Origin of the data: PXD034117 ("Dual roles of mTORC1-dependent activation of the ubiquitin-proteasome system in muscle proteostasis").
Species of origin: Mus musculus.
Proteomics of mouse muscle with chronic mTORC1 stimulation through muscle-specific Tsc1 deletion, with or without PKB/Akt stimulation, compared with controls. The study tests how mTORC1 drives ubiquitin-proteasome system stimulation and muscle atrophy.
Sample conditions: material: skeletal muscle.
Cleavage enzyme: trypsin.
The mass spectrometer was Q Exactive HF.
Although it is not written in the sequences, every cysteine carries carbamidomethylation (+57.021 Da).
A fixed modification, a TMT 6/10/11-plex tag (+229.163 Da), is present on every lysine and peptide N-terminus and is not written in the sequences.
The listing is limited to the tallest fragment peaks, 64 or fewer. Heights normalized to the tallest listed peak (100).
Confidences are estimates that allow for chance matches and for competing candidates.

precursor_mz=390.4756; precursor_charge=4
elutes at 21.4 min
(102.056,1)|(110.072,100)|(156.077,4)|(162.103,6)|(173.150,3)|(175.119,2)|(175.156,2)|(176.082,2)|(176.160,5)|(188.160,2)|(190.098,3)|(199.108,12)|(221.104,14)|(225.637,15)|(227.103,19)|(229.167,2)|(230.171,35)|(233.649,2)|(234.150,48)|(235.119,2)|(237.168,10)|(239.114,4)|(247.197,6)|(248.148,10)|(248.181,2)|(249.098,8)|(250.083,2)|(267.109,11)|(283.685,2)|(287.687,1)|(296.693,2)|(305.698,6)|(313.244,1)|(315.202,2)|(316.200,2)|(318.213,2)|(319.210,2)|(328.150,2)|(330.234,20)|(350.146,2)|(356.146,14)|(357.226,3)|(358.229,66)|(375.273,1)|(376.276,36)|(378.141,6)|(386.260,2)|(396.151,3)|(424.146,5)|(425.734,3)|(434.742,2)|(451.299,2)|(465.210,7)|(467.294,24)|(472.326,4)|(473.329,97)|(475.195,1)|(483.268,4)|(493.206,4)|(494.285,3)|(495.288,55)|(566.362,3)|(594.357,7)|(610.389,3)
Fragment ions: 110.07 H immonium, 473.33 y2, 358.23 b1, 495.29 b2, 376.28 y1, 230.17 whole tag, 467.29 a2, 330.23 a1, 227.10 internal-PE, 356.15 internal-PEE, 199.11 internal-PE-CO, 267.11 internal-EH, 248.15 b2++, 237.17 y2++, 249.10 internal-EH-H2O, 594.36 b3, 305.70 y3++, 378.14 internal-EEH-H2O, 483.27 y6++, 493.21 internal-PEEH, 239.11 internal-EH-CO, 396.15 internal-EEH, 610.39 y3, 425.73 y5-H2O++, 566.36 a3, 434.74 y5++, 235.12 internal-HP, 102.06 E immonium
Peptide: QHVPEEHPK, probability 0.99
PTMs: only the fixed ones
Calculated mass: 1557.8669 Da
Precursor mass error: +4.1 ppm
Cleavages seen: 7 of 8
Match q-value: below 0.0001
From protein: Protein unc-45 homolog B (Unc45b, Q8CGY6)
Organism: Mus musculus